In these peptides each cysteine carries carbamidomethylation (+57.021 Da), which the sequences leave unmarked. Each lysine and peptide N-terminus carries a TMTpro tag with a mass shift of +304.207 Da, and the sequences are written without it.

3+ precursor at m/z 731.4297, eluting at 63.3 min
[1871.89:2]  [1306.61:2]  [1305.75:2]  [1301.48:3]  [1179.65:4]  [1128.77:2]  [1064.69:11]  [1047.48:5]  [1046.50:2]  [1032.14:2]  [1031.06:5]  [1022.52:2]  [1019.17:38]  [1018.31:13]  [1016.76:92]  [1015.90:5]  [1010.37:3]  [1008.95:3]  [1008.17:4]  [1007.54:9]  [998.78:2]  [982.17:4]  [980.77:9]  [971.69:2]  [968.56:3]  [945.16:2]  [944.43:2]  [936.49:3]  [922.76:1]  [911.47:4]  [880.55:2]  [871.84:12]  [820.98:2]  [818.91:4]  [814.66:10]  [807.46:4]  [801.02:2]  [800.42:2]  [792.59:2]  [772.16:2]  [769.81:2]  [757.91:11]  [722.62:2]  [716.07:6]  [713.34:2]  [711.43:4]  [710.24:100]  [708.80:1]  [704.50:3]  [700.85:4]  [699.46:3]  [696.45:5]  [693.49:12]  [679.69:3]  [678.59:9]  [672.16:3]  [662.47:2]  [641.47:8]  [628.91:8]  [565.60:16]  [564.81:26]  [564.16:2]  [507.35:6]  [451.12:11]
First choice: KYIDQEELNK
Estimated confidence: 99%
Precursor mass error: +0.1 ppm; Matched intensity: 25%; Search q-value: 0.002; Peptide ends: one end was not made by the enzyme
Peak labels:
[1871.89:2] [?]  [1306.61:2] [?]  [1305.75:2] [?]  [1301.48:3] [?]  [1179.65:4] [y7+]  [1128.77:2] [b4+]  [1064.69:11] [y6+]  [1047.48:5] [?]  [1046.50:2] [?]  [1032.14:2] [?]  [1031.06:5] [?]  [1022.52:2] [?]  [1019.17:38] [?]  [1018.31:13] [?]  [1016.76:92] [?]  [1015.90:5] [?]  [1010.37:3] [?]  [1008.95:3] [?]  [1008.17:4] [?]  [1007.54:9] [?]  [998.78:2] [?]  [982.17:4] [?]  [980.77:9] [?]  [971.69:2] [?]  [968.56:3] [?]  [945.16:2] [?]  [944.43:2] [?]  [936.49:3] [y5+]  [922.76:1] [?]  [911.47:4] [?]  [880.55:2] [?]  [871.84:12] [b9++]  [820.98:2] [?]  [818.91:4] [?]  [814.66:10] [b8++]  [807.46:4] [y4+]  [801.02:2] [?]  [800.42:2] [?]  [792.59:2] [?]  [772.16:2] [?]  [769.81:2] [?]  [757.91:11] [b7++]  [722.62:2] [?]  [716.07:6] [?]  [713.34:2] [?]  [711.43:4] [?]  [710.24:100] [?]  [708.80:1] [?]  [704.50:3] [?]  [700.85:4] [?]  [699.46:3] [?]  [696.45:5] [?]  [693.49:12] [b6++]  [679.69:3] [y3+ isotope]  [678.59:9] [y3+]  [672.16:3] [?]  [662.47:2] [?]  [641.47:8] [?]  [628.91:8] [b5++]  [565.60:16] [?]  [564.81:26] [b4++]  [564.16:2] [?]  [507.35:6] [b3++]  [451.12:11] [b2++]

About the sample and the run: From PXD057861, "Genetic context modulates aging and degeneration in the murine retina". Sampled organism(s): Mus musculus. Proteomics part of a multi-omics study of retinal aging across nine genetically diverse mouse strains (C57BL/6J, 129S1/SvImJ, NZO/HlLtJ, WSB/EiJ, CAST/EiJ, PWK/PhJ, NOD/ShiLtJ, A/J, BALB/cJ) at 4, 12 and 18+ months in both sexes. Retinal samples were randomized into TMTpro 16-plex multiplexes with a pooled carrier channel, so each run mixes strains and ages. Conditions of this sample: material: retina; mixed conditions: nine mouse strains at 4, 12 and 18 months, both sexes, plus pooled carrier channel. enzyme=trypsin. Tandem mass spectra were obtained on Orbitrap Eclipse by means of CID fragmentation. The fragment scans are low resolution (about ±0.5 m/z).